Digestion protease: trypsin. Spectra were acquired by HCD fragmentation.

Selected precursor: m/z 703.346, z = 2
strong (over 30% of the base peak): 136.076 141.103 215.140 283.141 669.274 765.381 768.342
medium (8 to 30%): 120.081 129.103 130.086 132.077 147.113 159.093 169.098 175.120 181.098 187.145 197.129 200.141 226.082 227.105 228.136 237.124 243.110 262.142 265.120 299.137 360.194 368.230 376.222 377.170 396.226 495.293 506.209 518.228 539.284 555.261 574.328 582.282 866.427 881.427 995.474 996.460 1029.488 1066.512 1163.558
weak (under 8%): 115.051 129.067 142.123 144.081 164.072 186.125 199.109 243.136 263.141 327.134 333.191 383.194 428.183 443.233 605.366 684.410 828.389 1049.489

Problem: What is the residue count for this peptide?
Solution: Length: 12 residues.

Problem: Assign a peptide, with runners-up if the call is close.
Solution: EIPANIVYEDDK, probability 99%

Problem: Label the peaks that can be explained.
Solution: y_1-H2O 129.10 | y_1-NH3 130.09 | imm Y 136.08 | internal PA-CO 141.10 | y_1 147.11 | internal PA 169.10 | internal NI-CO 200.14 | a_2 215.14 | internal NI 228.14 | b_2 243.14 | y_2 262.14 | internal VY 263.14 | internal PAN 283.14 | y_3 377.17 | internal IPAN 396.23 | internal PANIV 495.29 | y_4 506.21 | y_10^2+ 582.28 | y_5 669.27 | y_6 768.34 | y_7 881.43 | y_8 995.47 | y_9-NH3 1049.49 | y_9 1066.51 | y_10 1163.56
Likely interfering peptide: LTYYTPEYQTK, 2+, precursor 703.84. Ions: y_3 376.22 | y_4 539.28 | y_6 765.38 | y_7 866.43 | y_8 1029.49